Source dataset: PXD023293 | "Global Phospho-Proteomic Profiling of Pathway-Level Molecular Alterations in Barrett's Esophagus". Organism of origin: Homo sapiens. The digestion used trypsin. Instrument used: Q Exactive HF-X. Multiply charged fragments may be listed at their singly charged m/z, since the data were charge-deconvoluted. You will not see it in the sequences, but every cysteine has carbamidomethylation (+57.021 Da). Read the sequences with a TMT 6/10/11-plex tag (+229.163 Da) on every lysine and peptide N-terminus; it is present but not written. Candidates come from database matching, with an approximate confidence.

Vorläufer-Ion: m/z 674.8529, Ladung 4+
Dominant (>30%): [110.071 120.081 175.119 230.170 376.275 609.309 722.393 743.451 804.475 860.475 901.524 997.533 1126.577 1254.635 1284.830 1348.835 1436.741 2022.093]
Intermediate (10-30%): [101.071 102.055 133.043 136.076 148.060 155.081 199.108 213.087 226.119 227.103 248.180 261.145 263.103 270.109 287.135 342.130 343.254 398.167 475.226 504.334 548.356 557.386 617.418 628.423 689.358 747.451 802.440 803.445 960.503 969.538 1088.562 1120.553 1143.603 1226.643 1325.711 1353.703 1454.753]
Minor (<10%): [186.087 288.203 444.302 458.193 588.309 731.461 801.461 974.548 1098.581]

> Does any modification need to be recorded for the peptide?
The answer is no.

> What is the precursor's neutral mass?
2695.382 Da, where the mass equals 4 times (m/z − 1.00728).

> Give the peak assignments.
175.119 y1 +R
288.203 y2 +I
548.356 y4 +FL
747.451 y6 +AQ
804.475 y7 +G
901.524 y8 +P
860.475 b6
997.533 b7 +H
1126.577 b8 +E
1254.635 b9 +Q
1353.703 b10 +V
1454.753 b11 +T
1436.741 b11-H2O
969.538 a7
1098.581 a8
1226.643 a9
1325.711 a10
226.119 int PGA
270.109 int DPG
342.130 int PED
101.071 imm Q
102.055 imm E
110.071 imm H
120.081 imm F
230.170 tag ion

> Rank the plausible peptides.
1. GLTMLDHEQVTPEDPGAQFLIR (99%)

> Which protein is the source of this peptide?
SUMO-activating enzyme subunit 1 (SAE1, Q9UBE0), residues 62 to 83.

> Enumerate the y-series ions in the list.
y1, y2, y4, y6, y7 and y8.

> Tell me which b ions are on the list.
b6, b7, b8, b9, b10 and b11.